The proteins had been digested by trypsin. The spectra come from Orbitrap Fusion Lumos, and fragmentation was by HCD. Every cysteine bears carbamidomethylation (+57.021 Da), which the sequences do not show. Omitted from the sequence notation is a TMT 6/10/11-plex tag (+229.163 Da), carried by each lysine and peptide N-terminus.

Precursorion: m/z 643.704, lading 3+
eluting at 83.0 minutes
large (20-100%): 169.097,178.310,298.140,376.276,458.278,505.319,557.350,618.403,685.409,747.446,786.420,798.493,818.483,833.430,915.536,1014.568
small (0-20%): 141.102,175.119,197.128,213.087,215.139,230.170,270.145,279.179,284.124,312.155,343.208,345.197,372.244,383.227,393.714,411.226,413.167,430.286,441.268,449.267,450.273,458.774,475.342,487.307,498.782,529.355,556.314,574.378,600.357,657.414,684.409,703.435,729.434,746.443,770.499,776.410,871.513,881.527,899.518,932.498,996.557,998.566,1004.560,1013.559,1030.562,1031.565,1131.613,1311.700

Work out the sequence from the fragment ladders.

The neutral mass is 1928.090 Da for the 3+ precursor at m/z 643.704.

We read the y series from the C-terminus, starting from water plus a proton (19.018):
y1 376.276: +357.258 = K(+229.16)
y2 505.319: +129.043 = E
y3 618.403: +113.084 = L/I
y4 747.446: +129.043 = E
y5 818.483: +71.037 = A
y6 915.536: +97.053 = P
y7 1030.562: +115.026 = D
y8 1131.613: +101.051 = T
What is left from the last y ion to MH+: 797.48 = a gap (residues unknown)

b series (read from the N-terminus; start 1.007, a proton):
b1 345.197: +344.190 = D with the terminal +229.16
b2 458.278: +113.081 = L/I
b3 557.350: +99.072 = V
b4 685.409: +128.059 = Q
b5 798.493: +113.084 = L/I
b7 1014.568: +216.075 = maybe D + T, or E + S; order not shown
b(n) 1311.700: +297.132 = a gap (residues unknown)
Going from the last b ion to the whole peptide (MH+ minus water): 599.39 = a gap (residues unknown)

Match: DLVQITDPAEIEK, calculated mass 1928.087 Da. The mass differences alone cannot distinguish L from I.

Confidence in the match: 0.99
Peak assignments: 141.102 is PA-CO internal; 169.097 is PA internal; 197.128 is IT-H2O internal; 213.087 is DP internal; 215.139 is IT internal; 230.170 is whole tag; 284.124 is DPA internal; 298.140 is PAE internal; 345.197 is b1; 376.276 is y1; 411.226 is PAEI internal; 413.167 is DPAE internal; 430.286 is a2; 449.267 is y6-H2O++; 458.278 is b2; 487.307 is y2-H2O; 505.319 is y2; 529.355 is a3; 557.350 is b3; 618.403 is y3; 657.414 is a4; 685.409 is b4; 729.434 is y4-H2O; 747.446 is y4; 770.499 is a5; 798.493 is b5; 818.483 is y5; 881.527 is b6-H2O; 915.536 is y6; 996.557 is b7-H2O; 1014.568 is b7; 1030.562 is y7; 1131.613 is y8; 1311.700 is b10